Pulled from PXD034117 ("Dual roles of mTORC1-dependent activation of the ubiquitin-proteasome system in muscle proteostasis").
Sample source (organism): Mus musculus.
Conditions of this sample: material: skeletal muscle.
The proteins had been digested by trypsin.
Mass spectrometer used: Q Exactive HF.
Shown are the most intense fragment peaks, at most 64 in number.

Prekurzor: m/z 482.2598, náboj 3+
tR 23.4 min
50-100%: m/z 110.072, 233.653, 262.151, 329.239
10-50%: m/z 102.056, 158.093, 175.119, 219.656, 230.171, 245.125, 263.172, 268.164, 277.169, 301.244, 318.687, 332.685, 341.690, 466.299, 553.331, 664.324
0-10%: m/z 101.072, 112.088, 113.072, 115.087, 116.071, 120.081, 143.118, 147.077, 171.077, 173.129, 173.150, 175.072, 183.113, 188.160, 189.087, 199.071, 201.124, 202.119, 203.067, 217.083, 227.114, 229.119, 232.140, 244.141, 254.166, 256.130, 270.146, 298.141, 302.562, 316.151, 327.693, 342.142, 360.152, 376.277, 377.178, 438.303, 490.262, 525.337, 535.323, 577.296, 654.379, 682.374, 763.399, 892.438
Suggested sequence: [TMT6plex]-VHSEVSSLDSR
Confidence: 99%
Alternatives: none in contention
Modified residues: a TMT 6/10/11-plex tag on the N-terminus | Precursor error: +3.8 ppm | Matched intensity: 83% | Bonds covered: 10 of 10 | Neutral mass: 1443.758 Da
Peak annotations: 102.056 imm(E) | 110.072 imm(H) | 112.088 imm(R-17) | 147.077 internal SS-28 | 158.093 y_1-17 | 173.129 internal SL-28 | 175.072 internal SS | 175.119 y_1 | 183.113 internal SL-18 | 189.087 internal SE-28 | 199.071 internal SE-18 | 201.124 internal SL | 203.067 internal DS | 217.083 internal SE | 229.119 internal EV | 230.171 tag ion | 233.653 b_2(2+) | 244.141 y_2-18 | 245.125 y_2-17 | 262.151 y_2 | 268.164 b_3-18(2+) | 277.169 b_3(2+) | 298.141 internal SEV-18 | 301.244 a_1 | 316.151 internal SEV | 329.239 b_1 | 332.685 b_4-18(2+) | 341.690 b_4(2+) | 360.152 y_3-17 | 377.178 y_3 | 438.303 a_2 | 466.299 b_2 | 490.262 y_4 | 525.337 a_3 | 535.323 b_3-18 | 553.331 b_3 | 577.296 y_5 | 654.379 a_4 | 664.324 y_6 | 682.374 b_4 | 763.399 y_7 | 892.438 y_8